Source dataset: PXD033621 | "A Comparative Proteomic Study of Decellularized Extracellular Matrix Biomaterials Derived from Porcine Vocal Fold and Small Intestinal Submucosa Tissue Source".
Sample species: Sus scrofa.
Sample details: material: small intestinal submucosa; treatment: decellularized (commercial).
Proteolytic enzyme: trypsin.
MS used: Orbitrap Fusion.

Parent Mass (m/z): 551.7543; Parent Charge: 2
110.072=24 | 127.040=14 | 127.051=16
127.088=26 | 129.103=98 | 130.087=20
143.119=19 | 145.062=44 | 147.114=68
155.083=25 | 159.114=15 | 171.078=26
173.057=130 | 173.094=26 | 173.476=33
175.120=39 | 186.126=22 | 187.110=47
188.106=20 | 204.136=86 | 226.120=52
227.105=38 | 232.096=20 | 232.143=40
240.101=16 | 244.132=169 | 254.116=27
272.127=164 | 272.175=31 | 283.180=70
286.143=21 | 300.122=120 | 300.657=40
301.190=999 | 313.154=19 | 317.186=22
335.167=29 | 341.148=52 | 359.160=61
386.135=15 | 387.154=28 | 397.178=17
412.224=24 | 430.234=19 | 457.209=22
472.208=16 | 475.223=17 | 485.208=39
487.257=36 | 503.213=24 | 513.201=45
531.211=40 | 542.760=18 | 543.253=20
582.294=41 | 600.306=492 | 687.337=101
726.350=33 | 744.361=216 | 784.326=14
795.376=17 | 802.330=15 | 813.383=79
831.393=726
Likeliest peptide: DGVSGSP(+15.99)GEPGK
Probability: 90%
Formula: C44H71N13O20; Monoisotopic mass: 1101.4938 Da; Precursor error: +0.2 ppm; Matched intensity: 88%
Marked peaks: 147.114 y1 +K, 204.136 y2 +G, 301.190 y3 +P, 430.234 y4 +E, 487.257 y5 +G, 600.306 y6 +P(+15.99), 300.657 y6++, 687.337 y7 +S, 744.361 y8 +G, 831.393 y9 +S, 173.057 b2 +DG, 272.127 b3 +V, 359.160 b4 +S, 503.213 b6 +GS, 802.330 b9 +P(+15.99)GE, 129.103 y1-H2O, 130.087 y1-NH3, 186.126 y2-H2O, 187.110 y2-NH3, 283.180 y3-H2O, 412.224 y4-H2O, 582.294 y6-H2O, 335.167 y7-H2O++, 726.350 y8-H2O, 813.383 y9-H2O, 254.116 b3-H2O, 341.148 b4-H2O, 485.208 b6-H2O, 784.326 b9-H2O, 145.062 a2, 244.132 a3, 475.223 a6, 542.760 parent-H2O++, 127.088 int(PG-CO), 155.083 int(PG), 171.078 int(P(+15.99)G), 227.105 int(EP), 232.096 int(SGS), 300.122 int(P(+15.99)GE), 387.154 int(SP(+15.99)GE), 397.178 int(P(+15.99)GEP)